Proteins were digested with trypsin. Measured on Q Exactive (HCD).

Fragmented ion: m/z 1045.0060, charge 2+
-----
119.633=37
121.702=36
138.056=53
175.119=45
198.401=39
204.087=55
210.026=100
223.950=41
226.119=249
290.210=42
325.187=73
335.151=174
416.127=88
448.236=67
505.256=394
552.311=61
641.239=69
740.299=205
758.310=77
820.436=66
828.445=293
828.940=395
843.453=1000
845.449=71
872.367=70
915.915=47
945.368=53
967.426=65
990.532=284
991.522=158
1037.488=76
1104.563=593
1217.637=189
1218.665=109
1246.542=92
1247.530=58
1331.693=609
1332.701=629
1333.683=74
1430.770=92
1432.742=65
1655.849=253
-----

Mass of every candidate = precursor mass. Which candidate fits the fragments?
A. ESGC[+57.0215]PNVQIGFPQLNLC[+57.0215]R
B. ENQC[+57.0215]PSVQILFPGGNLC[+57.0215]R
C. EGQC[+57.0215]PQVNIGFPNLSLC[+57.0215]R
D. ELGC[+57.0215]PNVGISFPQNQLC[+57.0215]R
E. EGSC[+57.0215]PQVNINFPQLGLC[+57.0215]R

Answer E: EGSC[+57.0215]PQVNINFPQLGLC[+57.0215]R. Matched b and y ion counts: 8 for A, 3 for B, 3 for C, 3 for D and 15 for E.

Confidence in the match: 99%
Marked peaks: 175.119 is y1+ | 226.119 is internal PQ | 325.187 is internal PQV | 335.151 is y2+ | 416.127 is b4-H2O+ | 448.236 is y3+ | 505.256 is y4+ | 641.239 is b6-H2O+ | 740.299 is b7-H2O+ | 758.310 is b7+ | 828.445 is y14++ | 828.940 is y14++ iso1 | 843.453 is y7+ | 872.367 is b8+ | 967.426 is b9-H2O+ | 990.532 is y8+ | 1104.563 is y9+ | 1217.637 is y10+ | 1246.542 is b11+ | 1331.693 is y11+ | 1332.701 is y11+ iso1 | 1430.770 is y12+ | 1655.849 is y14+